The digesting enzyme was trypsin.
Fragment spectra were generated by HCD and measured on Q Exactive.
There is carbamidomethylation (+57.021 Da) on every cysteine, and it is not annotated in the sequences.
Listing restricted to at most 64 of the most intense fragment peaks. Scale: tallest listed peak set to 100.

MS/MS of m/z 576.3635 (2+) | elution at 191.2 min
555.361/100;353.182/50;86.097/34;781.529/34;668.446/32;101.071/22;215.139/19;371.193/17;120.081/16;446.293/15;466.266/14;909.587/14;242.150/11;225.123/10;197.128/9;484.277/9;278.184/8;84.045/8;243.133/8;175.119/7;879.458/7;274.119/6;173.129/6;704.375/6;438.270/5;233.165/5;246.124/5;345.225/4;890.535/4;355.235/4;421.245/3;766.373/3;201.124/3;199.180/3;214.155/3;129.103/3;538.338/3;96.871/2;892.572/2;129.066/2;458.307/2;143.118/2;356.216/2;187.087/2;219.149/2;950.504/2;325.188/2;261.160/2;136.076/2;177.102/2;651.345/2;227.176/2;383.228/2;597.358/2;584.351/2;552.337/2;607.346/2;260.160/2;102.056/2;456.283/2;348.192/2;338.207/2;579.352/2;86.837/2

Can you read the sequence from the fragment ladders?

The precursor is at m/z 576.3635, its charge is 2+, and its neutral mass is 1150.712 Da.

From a start of water plus a proton (19.018), the y ions read from the C-terminal end:
y1 175.119: +156.101 = R
y3 345.225: +170.106 = a gap that may be A + V, or G + L/I (this step gives no order)
y4 458.307: +113.082 = L/I
y5 555.361: +97.054 = P
y6 668.446: +113.085 = L/I
y7 781.529: +113.083 = L/I
y8 909.587: +128.058 = Q
Delta (MH+ - last y): 242.13 = a gap that may be E + L/I, or K + N (this step gives no order)

From the N-terminus, the b series, with one proton (1.007) as its origin:
b2 243.133: +242.126 = a gap that may be E + L/I, or K + N (this step gives no order)
b3 371.193: +128.060 = Q
b4 484.277: +113.084 = L/I
b5 597.358: +113.081 = L/I

Together the steps give <242.126>QLLPL<170.106>R, with each open stretch written as its mass. Mass does not tell L from I, so L stands for either.

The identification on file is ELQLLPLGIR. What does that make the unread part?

242.126 = EL (calculated 242.127)
170.106 = GI (calculated 170.106)
The whole peptide comes to 1150.707 Da, against 1150.712 measured.

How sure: 99%
Assigned peaks: {"84.045": "immonium E-H2O", "86.097": "immonium L/I", "101.071": "immonium Q", "102.056": "a1", "175.119": "y1", "199.180": "internal LL-CO", "214.155": "internal LQ-CO", "215.139": "a2", "225.123": "b2-H2O", "227.176": "internal LL", "242.150": "internal LQ", "243.133": "b2", "278.184": "y5^2", "345.225": "y3", "353.182": "b3-H2O", "355.235": "internal LQL", "371.193": "b3", "456.283": "a4", "458.307": "y4", "466.266": "b4-H2O", "484.277": "b4", "538.338": "y5-NH3", "555.361": "y5", "579.352": "b5-H2O", "597.358": "b5", "668.446": "y6", "781.529": "y7", "909.587": "y8"}